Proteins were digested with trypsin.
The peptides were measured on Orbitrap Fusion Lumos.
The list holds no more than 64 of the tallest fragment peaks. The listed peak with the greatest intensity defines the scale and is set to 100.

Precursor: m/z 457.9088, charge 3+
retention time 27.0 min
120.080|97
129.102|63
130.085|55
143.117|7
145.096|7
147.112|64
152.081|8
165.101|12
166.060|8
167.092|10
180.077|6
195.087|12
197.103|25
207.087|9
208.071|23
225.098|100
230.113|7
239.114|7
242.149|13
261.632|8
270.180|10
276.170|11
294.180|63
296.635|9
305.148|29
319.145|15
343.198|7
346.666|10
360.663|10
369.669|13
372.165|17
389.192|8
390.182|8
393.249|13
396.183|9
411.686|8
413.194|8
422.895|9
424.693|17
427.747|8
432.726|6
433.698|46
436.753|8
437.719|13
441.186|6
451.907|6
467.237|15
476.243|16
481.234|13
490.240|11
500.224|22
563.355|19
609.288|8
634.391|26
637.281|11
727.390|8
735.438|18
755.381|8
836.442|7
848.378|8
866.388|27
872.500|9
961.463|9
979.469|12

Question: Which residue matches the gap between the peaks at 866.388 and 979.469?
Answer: The two peaks differ by 113.081; this matches leucine or isoleucine (L/I), residue mass 113.084.

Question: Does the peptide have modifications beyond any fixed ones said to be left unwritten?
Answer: Negative.

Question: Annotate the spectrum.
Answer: 147.112 y1 +K, 294.180 y2 +F, 393.249 y3 +V, 563.355 y5 +GL, 634.391 y6 +A, 735.438 y7 +T, 872.500 y8 +H, 436.753 y8^2+, 225.098 b2 +SH, 372.165 b3 +F, 500.224 b4 +Q, 637.281 b5 +H, 319.145 b5^2+, 369.669 b6^2+ +T, 866.388 b8 +AG, 433.698 b8^2+, 979.469 b9 +L, 490.240 b9^2+, 129.102 y1-H2O, 130.085 y1-NH3, 276.170 y2-H2O, 427.747 y8-H2O^2+, 207.087 b2-H2O, 360.663 b6-H2O^2+, 396.183 b7-H2O^2+, 848.378 b8-H2O, 424.693 b8-H2O^2+, 961.463 b9-H2O, 481.234 b9-H2O^2+, 197.103 a2, 609.288 a5, 451.907 p-H2O^3+, 230.113 int(TAG), 239.114 int(HT), 242.149 int(AGL), 270.180 int(GLV), 343.198 int(TAGL), 413.194 int(HFQ), 120.080 imm. F

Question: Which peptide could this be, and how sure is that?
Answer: SHFQHTAGLVFK
How sure: 0.99
Competing matches: none found

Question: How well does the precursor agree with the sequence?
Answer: Calculated m/z 457.9104 implies an error of -3.6 ppm.

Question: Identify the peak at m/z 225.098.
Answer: For m/z 225.098, the assignment is b2: the first 2 residues (SH), charge 1+.